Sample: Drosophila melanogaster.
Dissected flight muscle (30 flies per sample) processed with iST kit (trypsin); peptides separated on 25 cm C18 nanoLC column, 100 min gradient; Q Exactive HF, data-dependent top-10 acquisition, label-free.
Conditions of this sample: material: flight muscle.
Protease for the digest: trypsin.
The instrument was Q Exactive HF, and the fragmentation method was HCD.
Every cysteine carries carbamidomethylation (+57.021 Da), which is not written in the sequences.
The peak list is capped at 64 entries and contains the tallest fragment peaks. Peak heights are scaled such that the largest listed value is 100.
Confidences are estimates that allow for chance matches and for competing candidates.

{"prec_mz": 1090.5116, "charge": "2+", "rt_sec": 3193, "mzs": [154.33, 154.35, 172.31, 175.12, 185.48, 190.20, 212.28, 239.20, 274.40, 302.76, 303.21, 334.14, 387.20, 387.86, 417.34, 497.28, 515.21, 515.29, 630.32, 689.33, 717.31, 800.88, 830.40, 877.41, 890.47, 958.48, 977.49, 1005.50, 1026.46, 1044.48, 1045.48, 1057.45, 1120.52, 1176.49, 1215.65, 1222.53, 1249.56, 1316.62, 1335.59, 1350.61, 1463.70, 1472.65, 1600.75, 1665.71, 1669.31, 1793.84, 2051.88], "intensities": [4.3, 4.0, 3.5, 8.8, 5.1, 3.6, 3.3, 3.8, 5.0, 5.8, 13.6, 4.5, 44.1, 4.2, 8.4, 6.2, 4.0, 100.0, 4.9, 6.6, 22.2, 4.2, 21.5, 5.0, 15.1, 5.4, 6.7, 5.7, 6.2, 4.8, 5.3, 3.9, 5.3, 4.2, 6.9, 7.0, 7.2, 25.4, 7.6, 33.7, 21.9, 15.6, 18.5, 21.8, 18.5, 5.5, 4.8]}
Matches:
1. YTSEVHLTEDDLFDPDRK	0.99
Mods: none
Formula: C95H142N24O35
Error: +0.8 ppm
Share of listed intensity explained: 57%
Bonds covered: 10 of 17
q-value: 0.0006
Measured neutral mass: 2179.009 Da
Order not shown by the fragments: Y1-V5, L12-F13, P15-D16, R17-K18
Interpreted peaks:
303.21 → y2+
515.29 → y4+
630.32 → y5+
890.47 → y7+
1005.50 → y8+
1120.52 → y9+
1249.56 → y10+
1350.61 → y11+
1463.70 → y12+
1600.75 → y13+
800.88 → y13++
717.31 → b6+
830.40 → b7+
1665.71 → b14+
497.28 → y4-H2O+
334.14 → b3-H2O+
689.33 → a6+